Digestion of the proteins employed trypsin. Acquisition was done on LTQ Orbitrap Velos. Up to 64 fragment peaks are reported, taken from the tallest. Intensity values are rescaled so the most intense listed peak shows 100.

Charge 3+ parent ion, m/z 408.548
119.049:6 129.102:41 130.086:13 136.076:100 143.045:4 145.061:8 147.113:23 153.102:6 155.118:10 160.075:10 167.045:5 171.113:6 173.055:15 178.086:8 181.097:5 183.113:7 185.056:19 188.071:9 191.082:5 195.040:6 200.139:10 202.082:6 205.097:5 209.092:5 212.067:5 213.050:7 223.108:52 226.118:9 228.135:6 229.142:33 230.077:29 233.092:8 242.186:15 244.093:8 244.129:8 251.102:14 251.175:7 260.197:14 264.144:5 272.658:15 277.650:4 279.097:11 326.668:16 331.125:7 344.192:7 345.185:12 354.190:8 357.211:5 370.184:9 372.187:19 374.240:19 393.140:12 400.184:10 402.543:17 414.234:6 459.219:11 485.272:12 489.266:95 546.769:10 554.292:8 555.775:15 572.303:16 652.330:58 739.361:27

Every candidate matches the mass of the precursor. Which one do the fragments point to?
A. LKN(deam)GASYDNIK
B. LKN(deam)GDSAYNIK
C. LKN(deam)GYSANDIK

Candidate A.

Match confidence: very likely, 95%
Peaks accounted for: {"y1-H2O": 129.102, "y1-NH3": 130.086, "Imm-Y": 136.076, "int. N(deam)G-CO": 145.061, "y1": 147.113, "int. N(deam)G": 173.055, "int. NI-CO": 200.139, "int. DN-CO": 202.082, "int. SY-CO": 223.108, "int. NI": 228.135, "int. DN": 230.077, "int. SY-H2O": 233.092, "b2": 242.186, "int. N(deam)GA": 244.093, "int. KN(deam)": 244.129, "int. SY": 251.102, "y2": 260.197, "b6-H2O++": 277.650, "int. YD": 279.097, "y5++": 326.668, "int. N(deam)GAS": 331.125, "b3": 357.211, "y6++": 370.184, "int. KN(deam)GA": 372.187, "y3": 374.240, "int. YDN": 393.140, "precursor-H2O+++": 402.543, "b4": 414.234, "b5": 485.272, "y4": 489.266, "y10-H2O++": 546.769, "b6-H2O": 554.292, "y10++": 555.775, "b6": 572.303, "y5": 652.330, "y6": 739.361}